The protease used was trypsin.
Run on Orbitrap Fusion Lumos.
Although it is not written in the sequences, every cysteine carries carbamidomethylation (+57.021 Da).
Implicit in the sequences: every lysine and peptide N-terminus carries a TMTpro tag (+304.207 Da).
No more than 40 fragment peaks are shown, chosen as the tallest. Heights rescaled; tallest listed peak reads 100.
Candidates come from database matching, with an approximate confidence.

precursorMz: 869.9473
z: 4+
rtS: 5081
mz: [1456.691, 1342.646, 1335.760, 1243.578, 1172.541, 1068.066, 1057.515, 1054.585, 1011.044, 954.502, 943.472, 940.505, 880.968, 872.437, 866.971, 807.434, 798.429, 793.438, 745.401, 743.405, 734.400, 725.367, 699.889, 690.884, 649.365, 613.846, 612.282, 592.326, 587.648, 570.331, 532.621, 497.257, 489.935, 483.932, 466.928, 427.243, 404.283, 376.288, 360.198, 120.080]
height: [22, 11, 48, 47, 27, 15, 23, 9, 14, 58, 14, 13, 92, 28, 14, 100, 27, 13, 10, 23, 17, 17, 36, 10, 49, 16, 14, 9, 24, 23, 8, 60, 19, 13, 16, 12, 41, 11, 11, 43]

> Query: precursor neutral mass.
Taking the proton mass 1.00728 off the m/z and then multiplying by 4 gives 3475.760 Da.

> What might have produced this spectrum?
TADKDSATSQFFINVADNAFLDHGQR
ID confidence: 99%

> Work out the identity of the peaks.
  360.198 y3
  497.257 y4
  612.282 y5
  725.367 y6
  872.437 y7
  943.472 y8
  1057.515 y9
  1172.541 y10
  1243.578 y11
  1342.646 y12
  1456.691 y13
  592.326 b3
  570.331 b5++
  613.846 b6++
  649.365 b7++
  699.889 b8++
  743.405 b9++
  807.434 b10++
  880.968 b11++
  954.502 b12++
  1011.044 b13++
  1068.066 b14++
  690.884 b8-H2O++
  734.400 b9-H2O++
  798.429 b10-H2O++
  120.080 imm. F

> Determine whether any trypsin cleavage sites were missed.
1 altogether: after K4.